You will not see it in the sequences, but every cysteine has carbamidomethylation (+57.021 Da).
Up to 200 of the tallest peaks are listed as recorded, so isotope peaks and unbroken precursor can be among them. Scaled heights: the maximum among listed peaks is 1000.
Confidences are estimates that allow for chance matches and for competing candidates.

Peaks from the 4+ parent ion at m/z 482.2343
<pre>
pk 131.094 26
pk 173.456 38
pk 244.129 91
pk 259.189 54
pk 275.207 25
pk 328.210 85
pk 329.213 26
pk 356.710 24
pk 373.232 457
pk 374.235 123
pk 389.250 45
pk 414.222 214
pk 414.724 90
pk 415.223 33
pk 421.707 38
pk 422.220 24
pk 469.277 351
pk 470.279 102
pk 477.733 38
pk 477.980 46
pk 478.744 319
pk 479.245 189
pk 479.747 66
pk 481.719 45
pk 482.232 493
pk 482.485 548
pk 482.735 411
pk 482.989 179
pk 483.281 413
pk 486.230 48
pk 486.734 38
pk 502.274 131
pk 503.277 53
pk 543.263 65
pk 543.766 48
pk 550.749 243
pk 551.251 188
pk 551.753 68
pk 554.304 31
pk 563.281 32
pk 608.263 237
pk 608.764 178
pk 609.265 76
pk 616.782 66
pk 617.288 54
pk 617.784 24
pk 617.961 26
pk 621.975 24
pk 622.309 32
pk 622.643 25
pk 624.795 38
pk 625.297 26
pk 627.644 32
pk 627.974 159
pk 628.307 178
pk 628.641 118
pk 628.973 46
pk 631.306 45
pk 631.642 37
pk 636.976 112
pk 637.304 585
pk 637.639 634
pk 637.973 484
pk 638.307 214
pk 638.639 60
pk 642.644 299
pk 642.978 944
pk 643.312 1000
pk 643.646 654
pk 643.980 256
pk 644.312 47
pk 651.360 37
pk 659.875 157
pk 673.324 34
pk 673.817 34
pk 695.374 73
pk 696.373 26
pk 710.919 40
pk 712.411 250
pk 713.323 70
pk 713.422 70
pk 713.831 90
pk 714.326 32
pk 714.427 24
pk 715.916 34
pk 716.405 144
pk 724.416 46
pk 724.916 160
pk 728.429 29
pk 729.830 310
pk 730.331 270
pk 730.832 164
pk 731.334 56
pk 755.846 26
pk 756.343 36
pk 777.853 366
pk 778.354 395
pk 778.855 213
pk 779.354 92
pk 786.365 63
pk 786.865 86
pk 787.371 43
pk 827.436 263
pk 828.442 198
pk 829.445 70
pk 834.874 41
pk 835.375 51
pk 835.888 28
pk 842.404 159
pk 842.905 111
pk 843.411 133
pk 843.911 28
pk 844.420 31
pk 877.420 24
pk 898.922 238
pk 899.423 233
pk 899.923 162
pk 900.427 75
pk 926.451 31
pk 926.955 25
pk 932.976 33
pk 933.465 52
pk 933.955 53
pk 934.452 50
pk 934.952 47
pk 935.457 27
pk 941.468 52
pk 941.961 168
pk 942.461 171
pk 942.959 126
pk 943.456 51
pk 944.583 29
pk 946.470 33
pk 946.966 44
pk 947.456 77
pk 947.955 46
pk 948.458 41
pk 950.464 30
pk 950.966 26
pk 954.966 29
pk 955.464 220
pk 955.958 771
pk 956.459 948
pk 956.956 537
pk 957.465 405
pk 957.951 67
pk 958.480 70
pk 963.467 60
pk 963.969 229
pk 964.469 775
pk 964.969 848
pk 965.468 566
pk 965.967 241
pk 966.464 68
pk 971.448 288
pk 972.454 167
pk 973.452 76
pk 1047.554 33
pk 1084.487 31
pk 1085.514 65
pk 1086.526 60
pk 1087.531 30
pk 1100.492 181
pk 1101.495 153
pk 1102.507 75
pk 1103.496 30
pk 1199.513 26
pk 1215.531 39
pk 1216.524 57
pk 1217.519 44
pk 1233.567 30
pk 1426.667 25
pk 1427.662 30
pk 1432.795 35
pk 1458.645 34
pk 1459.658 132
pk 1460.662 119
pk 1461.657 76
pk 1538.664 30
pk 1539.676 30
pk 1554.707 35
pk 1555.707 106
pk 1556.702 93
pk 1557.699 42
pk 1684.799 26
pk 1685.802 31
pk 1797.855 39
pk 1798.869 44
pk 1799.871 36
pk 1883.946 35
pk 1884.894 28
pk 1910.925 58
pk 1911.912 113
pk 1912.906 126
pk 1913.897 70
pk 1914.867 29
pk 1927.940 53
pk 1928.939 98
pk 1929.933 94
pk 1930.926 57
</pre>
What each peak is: 275.207 -> y2+; 389.250 -> y3+; 728.429 -> y6+; 131.094 -> z1+; 259.189 -> z2+; 373.232 -> z3+; 502.274 -> z4+; 712.411 -> z6+; 356.710 -> z6++; 827.436 -> z7+; 414.222 -> z7++; 478.744 -> z8++; 1085.514 -> z9+; 543.263 -> z9++; 616.782 -> z10++; 1458.645 -> z12+; 729.830 -> z12++; 1555.707 -> z13+; 778.354 -> z13++; 244.129 -> c2+; 469.277 -> c4+; 695.374 -> c6+; 842.404 -> c7+; 421.707 -> c7++; 971.448 -> c8+; 486.230 -> c8++; 1100.492 -> c9+; 550.749 -> c9++; 608.263 -> c10++; 1554.707 -> c13+; 777.853 -> c13++; 834.874 -> c14++; 898.922 -> c15++; 713.422 -> z6+H+; 828.442 -> z7+H+; 1086.526 -> z9+H+; 1233.567 -> z10+H+; 1459.658 -> z12+H+; 1684.799 -> z14+H+; 482.232 -> prec++++; 642.644 -> prec+++; 963.467 -> prec++; 374.235 -> z3+ M+1; 414.724 -> z7++ M+1; 415.223 -> z7++ M+2; 470.279 -> c4+ M+1; 479.245 -> z8++ M+1; 479.747 -> z8++ M+2; 482.485 -> prec++++ M+1; 482.735 -> prec++++ M+2; 482.989 -> prec++++ M+3; 486.734 -> c8++ M+1; 503.277 -> z4+ M+1; 543.766 -> z9++ M+1; 551.251 -> c9++ M+1; 551.753 -> c9++ M+2; 608.764 -> c10++ M+1; 609.265 -> c10++ M+2; 617.288 -> z10++ M+1; 617.784 -> z10++ M+2; 696.373 -> c6+ M+1; 714.427 -> z6+H+ M+1; 730.331 -> z12++ M+1; 730.832 -> z12++ M+2; 731.334 -> z12++ M+3; 778.855 -> z13++ M+1; 779.354 -> z13++ M+2; 829.445 -> z7+H+ M+1; 835.375 -> c14++ M+1; 843.411 -> c7+ M+1; 844.420 -> c7+ M+2; 899.423 -> c15++ M+1; 899.923 -> c15++ M+2; 900.427 -> c15++ M+3; 972.454 -> c8+ M+1; 973.452 -> c8+ M+2; 1087.531 -> z9+H+ M+1; 1101.495 -> c9+ M+1; 1102.507 -> c9+ M+2; 1460.662 -> z12+H+ M+1; 1461.657 -> z12+H+ M+2; 1556.702 -> z13+ M+1; 1557.699 -> z13+ M+2; 1685.802 -> z14+H+ M+1
Peptide matches:
#1 EPKPEPM(ox)EEDLPENKK 99%
Mass error: -0.4 ppm
Backbone bonds with an ion: 12 of 15
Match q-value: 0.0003
Protein match: Stress-induced-phosphoprotein 1 (Stip1, Q60864)

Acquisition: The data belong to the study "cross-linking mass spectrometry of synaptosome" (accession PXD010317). The sample is from Mus musculus. The sample: run type: fraction series; strain: C57BL/6; material: hippocampus; extract: synaptosome fraction; treatment: DSSO cross-linking; fraction: SCX fraction 17. The proteins underwent trypsin digestion. Setup: LTQ Orbitrap Elite, ETD.